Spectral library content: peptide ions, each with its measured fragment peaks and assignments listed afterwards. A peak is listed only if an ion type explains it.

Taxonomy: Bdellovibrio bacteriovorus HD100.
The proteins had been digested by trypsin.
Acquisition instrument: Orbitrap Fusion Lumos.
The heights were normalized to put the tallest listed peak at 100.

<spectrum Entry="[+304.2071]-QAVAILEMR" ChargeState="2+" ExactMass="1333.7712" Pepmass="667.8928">
<mz_array>289.133 305.214 306.159 405.278 433.272 435.201 476.316 504.309 531.258 548.287 575.382 603.377 658.887 661.368 674.414 732.406 787.498 831.470 900.580 902.511 1029.623</mz_array>
<intensity_array>15 16 100 8 39 7 5 29 7 12 6 36 8 7 77 17 51 14 22 39 31</intensity_array>
<assignment>"y2-NH3" "whole tag" "y2" "a1" "b1" "y3" "a2" "b2" "y4-NH3" "y4" "a3" "b3" "parent-H2O++" "y5" "b4" "y6" "b5" "y7" "b6" "y8" "b7"</assignment>
</spectrum>
Reliability: 99%

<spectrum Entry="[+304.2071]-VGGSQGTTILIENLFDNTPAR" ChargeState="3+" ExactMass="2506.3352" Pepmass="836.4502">
<mz_array>343.209 357.175 404.283 558.297 673.324 733.414 790.435 820.390 933.472 974.513 992.532 1047.519 1105.617 1176.558 1289.650</mz_array>
<intensity_array>32 19 27 50 46 39 27 51 20 100 49 63 29 50 62</intensity_array>
<assignment>"y3" "internal IEN" "b1" "y5" "y6" "b5" "b6" "y7" "y8" "b8-H2O" "b8" "y9" "b9" "y10" "y11"</assignment>
</spectrum>
Reliability: 99%